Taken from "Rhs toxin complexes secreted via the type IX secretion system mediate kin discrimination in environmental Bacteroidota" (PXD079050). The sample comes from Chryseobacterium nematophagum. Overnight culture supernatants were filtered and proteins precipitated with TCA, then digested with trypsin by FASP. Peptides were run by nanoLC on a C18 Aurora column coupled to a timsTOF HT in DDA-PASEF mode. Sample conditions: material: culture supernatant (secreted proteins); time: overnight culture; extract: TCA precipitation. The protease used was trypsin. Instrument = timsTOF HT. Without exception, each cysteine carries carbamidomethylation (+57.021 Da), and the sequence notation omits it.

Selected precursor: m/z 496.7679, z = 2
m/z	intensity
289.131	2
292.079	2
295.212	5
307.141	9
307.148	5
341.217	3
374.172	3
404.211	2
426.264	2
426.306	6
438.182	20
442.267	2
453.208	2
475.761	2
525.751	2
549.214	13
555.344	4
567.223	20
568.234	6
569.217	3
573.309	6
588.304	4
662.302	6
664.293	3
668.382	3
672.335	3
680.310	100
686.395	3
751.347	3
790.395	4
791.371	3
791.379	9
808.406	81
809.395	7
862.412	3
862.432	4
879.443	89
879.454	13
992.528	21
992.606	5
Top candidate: IAKLEMCK (prob. 99%)
Modifications: only the fixed ones
Formula: C42H77N11O12S2
Matched intensity: 84%
Bond coverage: 6 of 7
Observed mass: 991.521 Da
Annotated peaks:
289.131	2	y2-H2O
292.079	2	internal-MC
295.212	5	b3-H2O
307.141	9	y2
307.148	5	n/a
341.217	3	n/a
374.172	3	internal-LEM
404.211	2	n/a
426.264	2	n/a
426.306	6	b4
438.182	20	y3
442.267	2	internal-AKLE
453.208	2	n/a
475.761	2	n/a
525.751	2	n/a
549.214	13	y4-H2O
555.344	4	b5
567.223	20	y4
568.234	6	n/a
569.217	3	n/a
573.309	6	n/a
588.304	4	n/a
662.302	6	y5-H2O
664.293	3	n/a
668.382	3	b6-H2O
672.335	3	n/a
680.310	100	y5
686.395	3	b6
751.347	3	n/a
790.395	4	y6-H2O
791.371	3	n/a
791.379	9	y6-NH3
808.406	81	y6
809.395	7	n/a
862.412	3	y7-NH3
862.432	4	n/a
879.443	89	y7
879.454	13	n/a
992.528	21	precursor
992.606	5	n/a